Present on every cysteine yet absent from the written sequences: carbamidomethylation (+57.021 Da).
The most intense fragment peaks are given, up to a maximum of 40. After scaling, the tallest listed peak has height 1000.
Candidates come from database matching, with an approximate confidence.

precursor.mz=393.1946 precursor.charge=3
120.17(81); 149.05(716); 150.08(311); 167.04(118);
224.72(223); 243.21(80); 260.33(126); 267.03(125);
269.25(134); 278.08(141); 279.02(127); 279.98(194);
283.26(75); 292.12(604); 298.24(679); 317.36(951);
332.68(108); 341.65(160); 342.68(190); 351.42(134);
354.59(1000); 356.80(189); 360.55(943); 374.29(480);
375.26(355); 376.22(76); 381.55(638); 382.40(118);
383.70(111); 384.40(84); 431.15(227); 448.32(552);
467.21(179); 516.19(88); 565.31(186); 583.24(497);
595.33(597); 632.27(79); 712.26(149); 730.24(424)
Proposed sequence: KS(ph)SLSFMGIK
Confidence: 60%
Other contenders: KSS(ph)LSFMGIK, 40%
Observed mass: 1176.562 Da
Identified fragments, taking the likeliest candidate: 120.17: Imm-F; 149.05: b2++; 224.72: y4++; 260.33: y2+; 278.08: b2-H2O+; 283.26: b5-H2O++; 292.12: b5++; 298.24: y5++; 317.36: y3+; 341.65: y6++; 356.80: b6-H2O++; 360.55: precursor-H3PO4+++; 431.15: b7++ or y4-NH3+; 448.32: y4+; 467.21: b9-H3PO4++; 516.19: b9++ or y9-H2O++; 565.31: b5-H2O+; 583.24: b5+; 595.33: y5+; 632.27: b6-H3PO4+; 712.26: b6-H2O+; 730.24: b6+

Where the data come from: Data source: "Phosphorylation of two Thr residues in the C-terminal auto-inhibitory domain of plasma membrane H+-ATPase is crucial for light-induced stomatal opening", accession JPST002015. Organism: Arabidopsis thaliana. Conditions of this sample: material: guard cell protoplasts; extract: phosphopeptides (HAMMOC enrichment). The digesting enzyme was trypsin. For these measurements the instrument was LTQ Orbitrap. The fragment scans are low resolution (about ±0.5 m/z).